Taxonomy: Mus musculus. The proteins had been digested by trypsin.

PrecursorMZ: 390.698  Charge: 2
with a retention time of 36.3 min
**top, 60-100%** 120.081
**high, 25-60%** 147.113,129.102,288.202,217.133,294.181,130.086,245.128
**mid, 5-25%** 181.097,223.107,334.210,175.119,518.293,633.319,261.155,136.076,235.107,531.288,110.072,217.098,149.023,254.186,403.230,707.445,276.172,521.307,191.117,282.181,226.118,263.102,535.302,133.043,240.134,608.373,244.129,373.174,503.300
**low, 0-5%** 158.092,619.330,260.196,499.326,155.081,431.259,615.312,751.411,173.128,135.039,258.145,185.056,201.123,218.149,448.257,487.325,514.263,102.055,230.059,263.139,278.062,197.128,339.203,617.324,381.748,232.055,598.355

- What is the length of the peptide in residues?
  It contains 7 residues.

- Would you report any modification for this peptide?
  None.

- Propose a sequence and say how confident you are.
  FDSGLNK (prob. 98%)

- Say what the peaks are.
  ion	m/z
imm(F)	120.081
y1-H2O	129.102
y1-NH3	130.086
y1	147.113
a2	235.107
int. SGL-H2O	240.134
y2-NH3	244.129
int. SGL	258.145
y2	261.155
b2	263.102
int. DSGL	373.174
y4	431.259
y5	518.293
y6-H2O	615.312
y6	633.319

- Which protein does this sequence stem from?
  Sodium/potassium-transporting ATPase subunit beta-3 (Atp1b3, P97370), residues 236 to 242.

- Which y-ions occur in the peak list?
  y1, y2, y4, y5 and y6.